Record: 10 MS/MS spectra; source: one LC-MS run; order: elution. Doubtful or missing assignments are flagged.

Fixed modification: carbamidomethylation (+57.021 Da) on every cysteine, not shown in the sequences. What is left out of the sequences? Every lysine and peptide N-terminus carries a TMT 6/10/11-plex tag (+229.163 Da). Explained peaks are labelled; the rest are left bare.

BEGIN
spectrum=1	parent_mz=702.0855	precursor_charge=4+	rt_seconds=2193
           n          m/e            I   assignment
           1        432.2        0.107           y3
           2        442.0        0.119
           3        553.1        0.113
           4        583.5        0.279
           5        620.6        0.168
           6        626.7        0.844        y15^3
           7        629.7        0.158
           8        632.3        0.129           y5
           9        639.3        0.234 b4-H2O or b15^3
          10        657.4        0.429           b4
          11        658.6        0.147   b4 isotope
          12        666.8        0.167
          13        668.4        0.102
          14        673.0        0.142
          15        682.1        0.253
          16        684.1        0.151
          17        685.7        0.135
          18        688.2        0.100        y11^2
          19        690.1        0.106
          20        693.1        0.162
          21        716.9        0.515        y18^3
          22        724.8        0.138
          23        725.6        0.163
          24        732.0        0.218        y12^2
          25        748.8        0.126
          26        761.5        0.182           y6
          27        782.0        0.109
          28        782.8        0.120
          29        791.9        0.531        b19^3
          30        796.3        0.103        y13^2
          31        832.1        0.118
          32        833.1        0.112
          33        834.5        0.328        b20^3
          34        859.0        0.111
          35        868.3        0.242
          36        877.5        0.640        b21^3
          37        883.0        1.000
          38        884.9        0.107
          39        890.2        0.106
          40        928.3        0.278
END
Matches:
- GLQEAAEERESAREEEEAEQER isolated at M+1 (99%)
Modifications: only the fixed ones
Bonds covered: 10 of 21
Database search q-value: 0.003
Source protein: Neurosecretory protein VGF (VGF, O15240)
Observed mass: 2804.313 Da (M+1 peak)
Stretches of unproven order: G1-E4, A5-E7, E8-R9, A12-E16, A18-E19

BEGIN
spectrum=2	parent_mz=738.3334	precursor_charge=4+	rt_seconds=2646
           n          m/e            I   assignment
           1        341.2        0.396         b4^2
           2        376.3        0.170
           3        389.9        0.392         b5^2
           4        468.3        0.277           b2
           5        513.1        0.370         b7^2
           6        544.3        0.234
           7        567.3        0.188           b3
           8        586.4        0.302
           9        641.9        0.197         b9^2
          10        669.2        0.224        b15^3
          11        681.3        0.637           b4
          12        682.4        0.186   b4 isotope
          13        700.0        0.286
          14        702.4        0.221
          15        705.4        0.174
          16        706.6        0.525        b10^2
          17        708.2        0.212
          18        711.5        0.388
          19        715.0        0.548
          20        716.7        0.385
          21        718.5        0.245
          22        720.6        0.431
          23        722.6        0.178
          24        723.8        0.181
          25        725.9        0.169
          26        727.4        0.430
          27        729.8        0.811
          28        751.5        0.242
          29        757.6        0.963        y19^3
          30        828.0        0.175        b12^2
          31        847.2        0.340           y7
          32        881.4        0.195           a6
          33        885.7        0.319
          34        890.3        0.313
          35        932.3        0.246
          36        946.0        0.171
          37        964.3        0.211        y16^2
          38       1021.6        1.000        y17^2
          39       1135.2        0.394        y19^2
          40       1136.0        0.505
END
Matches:
- THVNPMDEEENEVNHVN[Deamidated]GEQENR (65%)
- THVNPMDEEENEVNHVNGEQEN[Deamidated]R (20%)
- something else (15%)
Positional isomers that this scan does not fully resolve.
Observed mass: 2949.304 Da

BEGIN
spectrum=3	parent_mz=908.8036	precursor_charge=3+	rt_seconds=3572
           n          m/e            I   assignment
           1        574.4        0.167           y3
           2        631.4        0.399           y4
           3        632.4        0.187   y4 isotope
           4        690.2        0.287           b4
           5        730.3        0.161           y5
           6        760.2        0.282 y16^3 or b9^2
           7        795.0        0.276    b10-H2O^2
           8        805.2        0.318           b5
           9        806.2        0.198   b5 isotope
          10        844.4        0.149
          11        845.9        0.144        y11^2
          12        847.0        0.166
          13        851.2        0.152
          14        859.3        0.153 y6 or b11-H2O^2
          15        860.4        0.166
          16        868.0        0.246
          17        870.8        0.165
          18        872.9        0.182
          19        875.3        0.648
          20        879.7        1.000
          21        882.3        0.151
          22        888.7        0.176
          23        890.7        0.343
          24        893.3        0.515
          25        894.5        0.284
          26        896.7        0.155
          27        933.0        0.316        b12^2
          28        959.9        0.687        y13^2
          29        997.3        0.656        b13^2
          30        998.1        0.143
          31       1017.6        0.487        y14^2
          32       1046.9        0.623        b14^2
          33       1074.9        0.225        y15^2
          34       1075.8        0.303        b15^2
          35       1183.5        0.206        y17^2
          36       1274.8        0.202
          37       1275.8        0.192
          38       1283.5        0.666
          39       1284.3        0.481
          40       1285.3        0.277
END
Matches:
- ESEDDLN[Deamidated]KESEEEVGPTK isolated at M+1 (70%)
- ESEDDLNKESEEEVGPTK isolated at M+2 (15%)
Deamidation and a 13C precursor both add about 1 Da.
Source protein: 17S U2 SnRNP complex component HTATSF1 (HTATSF1, O43719)
Observed mass: 2723.389 Da (M+1 peak)

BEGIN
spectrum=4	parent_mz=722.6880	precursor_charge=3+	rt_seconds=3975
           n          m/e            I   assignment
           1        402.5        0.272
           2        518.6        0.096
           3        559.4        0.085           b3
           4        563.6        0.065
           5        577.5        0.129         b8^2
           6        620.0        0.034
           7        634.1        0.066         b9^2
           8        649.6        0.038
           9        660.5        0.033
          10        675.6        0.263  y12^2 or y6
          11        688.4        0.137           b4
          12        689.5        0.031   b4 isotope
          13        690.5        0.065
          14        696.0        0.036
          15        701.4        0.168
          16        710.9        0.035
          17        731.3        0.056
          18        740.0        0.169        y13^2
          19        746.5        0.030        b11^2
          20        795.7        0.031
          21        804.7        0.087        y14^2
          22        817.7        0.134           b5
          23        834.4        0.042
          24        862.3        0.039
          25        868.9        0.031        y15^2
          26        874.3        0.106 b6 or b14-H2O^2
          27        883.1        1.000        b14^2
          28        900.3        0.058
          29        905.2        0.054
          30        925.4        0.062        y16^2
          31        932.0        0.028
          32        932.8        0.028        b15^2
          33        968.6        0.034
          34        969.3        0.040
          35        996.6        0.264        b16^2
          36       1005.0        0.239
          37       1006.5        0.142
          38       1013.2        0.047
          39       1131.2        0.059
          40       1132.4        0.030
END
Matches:
- SLEEEGQELPQSADVQR and a sodium ion in place of a proton (+21.982 Da), position not fixed by the fragments (90%)
Source protein: Nestin (NES, P48681)
Observed mass: 2165.042 Da

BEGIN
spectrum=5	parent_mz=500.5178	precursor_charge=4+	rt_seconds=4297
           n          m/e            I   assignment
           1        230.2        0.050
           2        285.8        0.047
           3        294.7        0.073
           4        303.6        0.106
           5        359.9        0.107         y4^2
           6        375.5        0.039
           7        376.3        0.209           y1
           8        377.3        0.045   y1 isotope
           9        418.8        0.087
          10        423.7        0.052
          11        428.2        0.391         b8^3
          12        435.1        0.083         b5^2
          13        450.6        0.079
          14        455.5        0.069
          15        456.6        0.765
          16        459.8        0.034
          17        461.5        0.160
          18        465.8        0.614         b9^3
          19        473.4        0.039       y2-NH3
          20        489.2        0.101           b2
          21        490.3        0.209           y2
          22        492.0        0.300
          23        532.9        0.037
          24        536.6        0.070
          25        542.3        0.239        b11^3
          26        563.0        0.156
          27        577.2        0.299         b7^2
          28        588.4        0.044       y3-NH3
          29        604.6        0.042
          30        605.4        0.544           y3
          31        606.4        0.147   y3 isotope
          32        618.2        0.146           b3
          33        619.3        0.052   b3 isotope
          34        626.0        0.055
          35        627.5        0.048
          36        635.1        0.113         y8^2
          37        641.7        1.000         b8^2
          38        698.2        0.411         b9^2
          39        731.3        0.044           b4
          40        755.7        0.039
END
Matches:
- VCEIHFHEIN[Deamidated]NK (80%)
- VCEIHFHEINN[Deamidated]K (5%)
- something else (15%)
Positional isomers that this scan does not fully resolve.
Observed mass: 1998.042 Da

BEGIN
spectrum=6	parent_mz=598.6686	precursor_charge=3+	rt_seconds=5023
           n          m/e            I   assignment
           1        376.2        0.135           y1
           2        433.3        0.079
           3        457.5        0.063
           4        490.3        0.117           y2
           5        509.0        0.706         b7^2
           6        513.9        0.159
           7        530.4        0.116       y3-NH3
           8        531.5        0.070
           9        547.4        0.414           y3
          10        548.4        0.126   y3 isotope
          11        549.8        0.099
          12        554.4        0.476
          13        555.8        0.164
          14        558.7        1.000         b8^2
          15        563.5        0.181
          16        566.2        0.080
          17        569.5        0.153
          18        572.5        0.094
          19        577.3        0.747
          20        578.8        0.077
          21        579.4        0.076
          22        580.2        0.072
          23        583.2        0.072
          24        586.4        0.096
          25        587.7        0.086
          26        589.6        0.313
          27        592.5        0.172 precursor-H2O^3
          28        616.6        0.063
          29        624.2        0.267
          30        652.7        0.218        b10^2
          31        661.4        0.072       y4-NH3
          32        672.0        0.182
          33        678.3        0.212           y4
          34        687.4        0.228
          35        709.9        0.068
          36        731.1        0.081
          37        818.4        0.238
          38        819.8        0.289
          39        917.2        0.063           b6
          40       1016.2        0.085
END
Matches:
- TLTDEQVVMGNK isolated at M+1 (99%)
Modifications: only the fixed ones
Bonds covered: 6 of 11
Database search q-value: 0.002
Source protein: Vacuolar protein sorting-associated protein 8 homolog (VPS8, Q8N3P4)
Observed mass: 1792.984 Da (M+1 peak)
Stretches of unproven order: T1-Q6

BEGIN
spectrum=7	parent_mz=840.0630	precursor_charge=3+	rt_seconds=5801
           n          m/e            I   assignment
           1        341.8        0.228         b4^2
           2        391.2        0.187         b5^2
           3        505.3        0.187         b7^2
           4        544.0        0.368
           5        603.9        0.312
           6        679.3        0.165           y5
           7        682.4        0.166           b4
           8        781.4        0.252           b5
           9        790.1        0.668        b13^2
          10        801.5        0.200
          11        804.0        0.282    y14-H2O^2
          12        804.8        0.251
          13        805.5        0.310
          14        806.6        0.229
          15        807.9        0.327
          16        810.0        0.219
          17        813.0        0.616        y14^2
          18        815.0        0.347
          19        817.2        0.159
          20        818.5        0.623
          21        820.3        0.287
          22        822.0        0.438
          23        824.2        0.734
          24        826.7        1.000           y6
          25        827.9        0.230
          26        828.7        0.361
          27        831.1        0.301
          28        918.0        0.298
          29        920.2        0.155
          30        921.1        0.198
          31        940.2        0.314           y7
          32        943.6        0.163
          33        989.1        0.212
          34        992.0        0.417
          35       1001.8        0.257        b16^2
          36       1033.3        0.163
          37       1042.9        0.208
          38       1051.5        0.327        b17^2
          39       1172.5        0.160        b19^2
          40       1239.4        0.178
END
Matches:
- ADEHVIDQGD[Dehydrated]DGDNFYVIER (30%)
- ADEHVIDQGDD[Dehydrated]GDNFYVIER (25%)
- ADEHVIDQGDDGD[Dehydrated]NFYVIER (25%)
- ADEHVID[Dehydrated]QGDDGDNFYVIER (5%)
Positional isomers that this scan does not fully resolve.
Source protein: cAMP-dependent protein kinase type II-alpha regulatory subunit (PRKAR2A, P13861)
Observed mass: 2517.167 Da

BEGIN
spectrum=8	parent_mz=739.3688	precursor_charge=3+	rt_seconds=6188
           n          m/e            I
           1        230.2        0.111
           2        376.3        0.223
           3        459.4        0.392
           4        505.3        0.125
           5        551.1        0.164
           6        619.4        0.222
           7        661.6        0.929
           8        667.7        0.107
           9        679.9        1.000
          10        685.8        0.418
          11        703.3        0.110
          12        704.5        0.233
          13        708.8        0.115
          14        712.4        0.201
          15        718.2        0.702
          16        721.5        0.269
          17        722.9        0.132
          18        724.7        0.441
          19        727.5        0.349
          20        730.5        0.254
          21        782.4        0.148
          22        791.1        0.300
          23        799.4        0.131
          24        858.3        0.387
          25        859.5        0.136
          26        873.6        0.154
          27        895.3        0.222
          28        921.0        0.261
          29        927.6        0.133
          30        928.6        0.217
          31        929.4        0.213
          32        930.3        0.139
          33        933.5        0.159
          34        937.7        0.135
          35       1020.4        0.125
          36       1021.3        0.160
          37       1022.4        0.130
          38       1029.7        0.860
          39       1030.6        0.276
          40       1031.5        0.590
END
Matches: no reliable match
Observed mass: 2215.085 Da

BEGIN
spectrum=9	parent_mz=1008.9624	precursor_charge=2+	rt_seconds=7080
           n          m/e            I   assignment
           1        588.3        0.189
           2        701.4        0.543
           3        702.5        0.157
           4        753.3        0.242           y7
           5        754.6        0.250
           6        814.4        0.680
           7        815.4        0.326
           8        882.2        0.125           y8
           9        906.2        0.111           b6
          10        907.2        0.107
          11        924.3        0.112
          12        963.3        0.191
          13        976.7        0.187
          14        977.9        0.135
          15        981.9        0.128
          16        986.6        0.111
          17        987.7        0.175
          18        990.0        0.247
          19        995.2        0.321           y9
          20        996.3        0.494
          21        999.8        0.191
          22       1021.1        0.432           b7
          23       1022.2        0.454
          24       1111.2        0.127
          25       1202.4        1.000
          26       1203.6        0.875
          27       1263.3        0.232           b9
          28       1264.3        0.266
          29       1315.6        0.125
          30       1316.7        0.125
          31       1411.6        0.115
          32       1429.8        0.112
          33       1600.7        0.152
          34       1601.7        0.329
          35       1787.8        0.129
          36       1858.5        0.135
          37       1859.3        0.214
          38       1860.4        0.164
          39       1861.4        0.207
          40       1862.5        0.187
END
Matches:
- WGGCSEDIEFGGMVSR isolated at M+1 (85%)
- something else (15%)
Modifications: only the fixed ones
Bonds covered: 4 of 15
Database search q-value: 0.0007
Source protein: Protein Wnt-3a (WNT3A, P56704)
Observed mass: 2015.910 Da (M+1 peak)
Stretches of unproven order: W1-E6, F10-R16

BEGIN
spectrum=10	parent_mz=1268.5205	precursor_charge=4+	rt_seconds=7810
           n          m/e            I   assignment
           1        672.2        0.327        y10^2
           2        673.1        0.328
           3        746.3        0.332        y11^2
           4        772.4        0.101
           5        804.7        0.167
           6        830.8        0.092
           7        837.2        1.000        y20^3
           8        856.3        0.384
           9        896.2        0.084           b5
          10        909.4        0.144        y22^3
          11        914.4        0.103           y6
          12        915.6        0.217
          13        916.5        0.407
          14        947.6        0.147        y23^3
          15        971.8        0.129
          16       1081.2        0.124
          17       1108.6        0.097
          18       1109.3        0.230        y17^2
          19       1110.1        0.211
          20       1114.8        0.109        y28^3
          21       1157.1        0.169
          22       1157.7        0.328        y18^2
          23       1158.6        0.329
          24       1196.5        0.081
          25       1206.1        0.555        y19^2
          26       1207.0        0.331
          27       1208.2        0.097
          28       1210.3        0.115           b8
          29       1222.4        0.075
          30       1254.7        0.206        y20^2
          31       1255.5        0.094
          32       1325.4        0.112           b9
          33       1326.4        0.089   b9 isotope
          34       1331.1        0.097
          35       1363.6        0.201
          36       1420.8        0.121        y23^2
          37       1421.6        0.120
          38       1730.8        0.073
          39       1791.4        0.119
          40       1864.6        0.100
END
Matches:
- DYLCDGQEDCEDGSDELDCGPPPPCEPNEFPCGN[Deamidated]GHCALK isolated at M+1 (85%)
- something else (15%)
Modifications: deamidation on N34
Bonds covered: 13 of 39
Source protein: Basement membrane-specific heparan sulfate proteoglycan core protein (HSPG2, P98160)
Observed mass: 5070.053 Da (M+1 peak)
Stretches of unproven order: D1-D5, G6-E8, C10-D12, G13-L17, C19-G20, P24-E29, P31-N34, G35-K40

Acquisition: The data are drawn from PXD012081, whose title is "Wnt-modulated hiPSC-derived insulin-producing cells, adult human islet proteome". Species of origin: Homo sapiens. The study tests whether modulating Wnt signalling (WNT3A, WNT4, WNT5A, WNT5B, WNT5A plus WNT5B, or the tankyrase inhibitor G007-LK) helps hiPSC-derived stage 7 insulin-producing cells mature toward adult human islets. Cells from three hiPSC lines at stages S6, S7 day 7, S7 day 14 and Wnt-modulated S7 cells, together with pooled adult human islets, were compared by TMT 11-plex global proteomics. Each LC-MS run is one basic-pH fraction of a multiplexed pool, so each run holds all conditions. The sample: run type: fraction series; material: hiPSC-derived pancreatic endocrine cells and adult pancreatic islets (mixed in TMT pool); extract: basic pH reversed-phase peptide fraction. Proteolysis: trypsin. Precursors were fragmented using CID; instrument: Orbitrap Fusion. Fragments were measured at unit resolution, so match them within 0.5 m/z.